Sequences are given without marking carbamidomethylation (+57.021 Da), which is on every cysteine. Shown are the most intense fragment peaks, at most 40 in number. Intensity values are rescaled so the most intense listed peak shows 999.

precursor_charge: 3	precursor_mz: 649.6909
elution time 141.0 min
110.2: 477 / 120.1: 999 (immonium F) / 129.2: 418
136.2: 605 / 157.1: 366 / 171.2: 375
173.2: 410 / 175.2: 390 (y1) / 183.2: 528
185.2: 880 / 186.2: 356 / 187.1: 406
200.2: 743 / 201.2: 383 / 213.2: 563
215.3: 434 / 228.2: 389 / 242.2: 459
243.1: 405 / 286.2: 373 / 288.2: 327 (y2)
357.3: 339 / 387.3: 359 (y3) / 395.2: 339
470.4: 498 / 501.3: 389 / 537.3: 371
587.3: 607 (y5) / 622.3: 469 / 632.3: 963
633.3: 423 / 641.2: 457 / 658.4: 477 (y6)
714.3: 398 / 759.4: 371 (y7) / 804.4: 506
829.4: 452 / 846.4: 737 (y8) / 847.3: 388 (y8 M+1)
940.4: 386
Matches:
  EFIEAAQVGGVSTASIVIR, 90%
Modifications: none; Backbone bonds with an ion: 7 of 18; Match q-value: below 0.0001; Order taken from the database: E1-V11, S15-I16

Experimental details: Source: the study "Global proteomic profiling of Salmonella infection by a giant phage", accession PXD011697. The sample originates from Salmonella phage SPN3US. Sample details: material: cells; medium: M9CA medium with glucose. Protein digestion was performed with trypsin. The measurements were made on Orbitrap Fusion Lumos. Low-resolution MS/MS; allow 0.5 m/z on fragment masses.